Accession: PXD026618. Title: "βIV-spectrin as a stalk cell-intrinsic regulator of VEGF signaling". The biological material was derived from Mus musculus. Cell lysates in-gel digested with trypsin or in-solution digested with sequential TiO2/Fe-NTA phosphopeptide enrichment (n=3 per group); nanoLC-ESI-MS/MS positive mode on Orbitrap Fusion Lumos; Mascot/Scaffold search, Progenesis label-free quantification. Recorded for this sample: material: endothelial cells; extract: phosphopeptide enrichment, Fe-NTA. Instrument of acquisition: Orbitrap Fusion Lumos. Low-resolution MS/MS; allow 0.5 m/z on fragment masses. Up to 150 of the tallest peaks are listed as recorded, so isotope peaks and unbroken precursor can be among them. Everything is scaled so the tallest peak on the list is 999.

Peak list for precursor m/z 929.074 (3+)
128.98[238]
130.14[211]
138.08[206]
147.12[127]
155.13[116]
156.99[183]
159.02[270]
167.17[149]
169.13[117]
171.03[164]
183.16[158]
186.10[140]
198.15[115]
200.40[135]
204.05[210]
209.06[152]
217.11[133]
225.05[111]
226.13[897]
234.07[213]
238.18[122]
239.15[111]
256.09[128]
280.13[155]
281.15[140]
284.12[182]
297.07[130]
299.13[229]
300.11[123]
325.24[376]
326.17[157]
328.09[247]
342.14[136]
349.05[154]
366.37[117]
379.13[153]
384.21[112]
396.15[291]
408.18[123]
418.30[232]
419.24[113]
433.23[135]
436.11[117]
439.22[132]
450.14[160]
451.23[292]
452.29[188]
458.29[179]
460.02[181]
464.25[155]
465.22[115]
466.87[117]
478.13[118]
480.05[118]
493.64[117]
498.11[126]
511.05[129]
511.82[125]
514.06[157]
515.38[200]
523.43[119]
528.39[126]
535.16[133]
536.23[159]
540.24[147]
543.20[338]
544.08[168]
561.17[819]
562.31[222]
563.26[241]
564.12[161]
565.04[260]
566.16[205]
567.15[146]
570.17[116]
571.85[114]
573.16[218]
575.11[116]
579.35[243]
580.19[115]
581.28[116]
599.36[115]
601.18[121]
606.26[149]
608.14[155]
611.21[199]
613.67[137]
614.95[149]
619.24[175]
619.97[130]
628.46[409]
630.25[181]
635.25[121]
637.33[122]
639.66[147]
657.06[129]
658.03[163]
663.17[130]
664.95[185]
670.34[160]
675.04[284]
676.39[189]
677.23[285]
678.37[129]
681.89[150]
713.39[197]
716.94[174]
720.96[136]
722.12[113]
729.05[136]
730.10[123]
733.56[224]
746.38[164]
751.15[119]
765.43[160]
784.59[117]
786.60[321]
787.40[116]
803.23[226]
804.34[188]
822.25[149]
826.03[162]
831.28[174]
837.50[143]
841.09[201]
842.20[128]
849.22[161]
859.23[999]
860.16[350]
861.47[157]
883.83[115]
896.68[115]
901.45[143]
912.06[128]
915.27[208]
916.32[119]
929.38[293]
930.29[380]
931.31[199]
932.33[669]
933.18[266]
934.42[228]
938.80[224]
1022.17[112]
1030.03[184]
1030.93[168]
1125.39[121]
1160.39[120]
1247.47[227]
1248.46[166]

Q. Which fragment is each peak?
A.
- 234.07: y2 +SK
- 349.05: y3 +D
- 561.17: y5 +PD
- 859.23: y8 +PSN
- 1160.39: y11 +TEA
- 1247.47: y12 +S
- 226.13: b3²⁺ +WS[Phospho]P
- 713.39: b12²⁺
- 932.33: b8-H3PO4
- 579.35: b10-H3PO4²⁺
- 628.46: b10²⁺ or b11-H3PO4²⁺
- 159.02: W immonium
- 562.31: y5+i
- 860.16: y8+i
- 933.18: b8-H3PO4+i
- 1248.46: y12+i

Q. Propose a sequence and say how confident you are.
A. WS[Phospho]PEHNAQPQVALSTEAPSNPDDSK - 0.98

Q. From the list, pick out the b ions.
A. b3 and b12.